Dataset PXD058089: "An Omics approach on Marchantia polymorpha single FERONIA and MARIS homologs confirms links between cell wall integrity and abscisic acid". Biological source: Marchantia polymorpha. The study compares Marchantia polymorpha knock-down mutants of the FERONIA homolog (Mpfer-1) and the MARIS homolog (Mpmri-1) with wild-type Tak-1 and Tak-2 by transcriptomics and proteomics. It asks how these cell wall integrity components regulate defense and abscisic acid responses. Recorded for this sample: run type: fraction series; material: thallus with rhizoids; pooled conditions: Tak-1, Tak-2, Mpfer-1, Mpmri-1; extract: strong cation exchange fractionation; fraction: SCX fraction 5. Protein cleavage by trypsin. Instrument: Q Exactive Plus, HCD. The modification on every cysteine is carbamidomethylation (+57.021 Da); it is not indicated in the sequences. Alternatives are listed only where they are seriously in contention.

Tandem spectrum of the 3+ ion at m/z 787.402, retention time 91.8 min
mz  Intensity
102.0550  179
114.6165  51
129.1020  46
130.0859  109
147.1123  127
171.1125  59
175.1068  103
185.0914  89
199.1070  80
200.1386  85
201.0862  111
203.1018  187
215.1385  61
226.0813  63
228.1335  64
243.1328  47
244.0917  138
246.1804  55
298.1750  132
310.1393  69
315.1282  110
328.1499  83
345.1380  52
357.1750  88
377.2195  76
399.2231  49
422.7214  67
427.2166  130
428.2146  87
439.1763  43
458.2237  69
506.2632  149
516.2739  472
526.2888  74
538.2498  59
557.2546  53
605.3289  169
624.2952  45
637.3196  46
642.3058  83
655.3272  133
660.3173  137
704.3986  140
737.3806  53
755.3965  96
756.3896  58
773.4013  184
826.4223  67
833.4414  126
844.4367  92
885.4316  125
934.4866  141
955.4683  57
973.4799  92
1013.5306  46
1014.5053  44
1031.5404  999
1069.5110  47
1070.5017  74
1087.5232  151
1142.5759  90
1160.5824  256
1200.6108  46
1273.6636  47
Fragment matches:
* 147.1123 = y1
* 246.1804 = y2
* 377.2195 = y3
* 506.2632 = y4
* 605.3289 = y5
* 704.3986 = y6
* 833.4414 = y7
* 934.4866 = y8
* 1031.5404 = y9
* 516.2739 = y9^2+
* 1160.5824 = y10
* 1273.6636 = y11
* 203.1018 = b2
* 660.3173 = b6
* 773.4013 = b7
* 844.4367 = b8
* 973.4799 = b9
* 1087.5232 = b10
* 1200.6108 = b11
* 129.1020 = y1-H2O
* 130.0859 = y1-NH3
* 1013.5306 = y9-H2O
* 1014.5053 = y9-NH3
* 1142.5759 = y10-H2O
* 185.0914 = b2-H2O
* 298.1750 = b3-H2O
* 399.2231 = b4-H2O
* 642.3058 = b6-H2O
* 755.3965 = b7-H2O
* 826.4223 = b8-H2O
* 955.4683 = b9-H2O
* 1069.5110 = b10-H2O
* 1070.5017 = b10-NH3
* 175.1068 = a2
* 171.1125 = int(PT-CO)
* 199.1070 = int(PT)
* 200.1386 = int(NI-CO)
* 201.0862 = int(AE)
* 215.1385 = int(TL)
* 228.1335 = int(NI)
* 243.1328 = int(IE)
* 244.0917 = int(DQ)
* 310.1393 = int(EPT-H2O)
* 315.1282 = int(AEN)
* 328.1499 = int(EPT)
* 345.1380 = int(TDQ)
* 357.1750 = int(DQI)
* 427.2166 = int(PTEV)
* 428.2146 = int(DQIA)
* 458.2237 = int(LTDQ)
* 526.2888 = int(PTEVV)
* 655.3272 = int(PTEVVE)
* 102.0550 = immonium E
Candidate peptides:
* TTLTDQIAENIEPTEVVEMVK (0.99)
Elemental formula: C101H170N24O38S
Theoretical neutral mass: 2359.1829 Da
Cleavages seen: 16 of 20
Precursor neutral mass: 2359.184 Da